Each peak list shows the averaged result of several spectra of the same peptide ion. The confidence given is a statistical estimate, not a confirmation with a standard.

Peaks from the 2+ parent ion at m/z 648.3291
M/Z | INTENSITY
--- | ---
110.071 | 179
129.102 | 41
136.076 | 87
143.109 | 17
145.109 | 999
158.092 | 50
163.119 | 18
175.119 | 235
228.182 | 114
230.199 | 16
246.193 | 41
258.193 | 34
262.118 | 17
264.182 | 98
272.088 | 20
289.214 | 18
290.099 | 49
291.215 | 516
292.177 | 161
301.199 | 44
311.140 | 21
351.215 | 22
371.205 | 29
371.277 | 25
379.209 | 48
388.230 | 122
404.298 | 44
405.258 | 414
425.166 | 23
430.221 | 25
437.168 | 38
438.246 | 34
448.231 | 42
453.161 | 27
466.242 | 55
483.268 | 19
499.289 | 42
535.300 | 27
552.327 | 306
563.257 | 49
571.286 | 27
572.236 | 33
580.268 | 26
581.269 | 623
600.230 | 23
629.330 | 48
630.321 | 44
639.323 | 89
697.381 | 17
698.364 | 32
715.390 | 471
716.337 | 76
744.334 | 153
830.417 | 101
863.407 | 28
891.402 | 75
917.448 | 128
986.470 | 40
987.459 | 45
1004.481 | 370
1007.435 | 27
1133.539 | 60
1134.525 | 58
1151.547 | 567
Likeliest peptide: [+144.1021]-FSSDYFNK[+144.1021]
P(correct): 0.99
Molecular formula: C55[13C]6H86N12[15N]2O17; Calculated monoisotopic mass: 1294.6437 Da; Intensity explained: 73%; Bond coverage: 7 of 7; Residues whose order the peaks leave open: none
Fragment assignments: 136.076: immonium Y, 145.109: cleaved tag, 262.118: FN internal, 264.182: a1, 272.088: SSD-H2O internal, 290.099: SSD internal, 291.215: y1, 292.177: b1, 311.140: YF internal, 351.215: a2, 379.209: b2, 388.230: y2-NH3, 405.258: y2, 438.246: a3, 448.231: b3-H2O, 453.161: SSDY internal, 466.242: b3, 535.300: y3-NH3, 552.327: y3, 563.257: b4-H2O, 581.269: b4, 639.323: prec-H2O++, 697.381: y4-H2O, 698.364: y4-NH3, 715.390: y4, 716.337: a5, 744.334: b5, 830.417: y5, 863.407: a6, 891.402: b6, 917.448: y6, 986.470: y7-H2O, 987.459: y7-H2O isotope, 1004.481: y7

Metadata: This sample is of Plasmodium falciparum origin. Frag. method: HCD.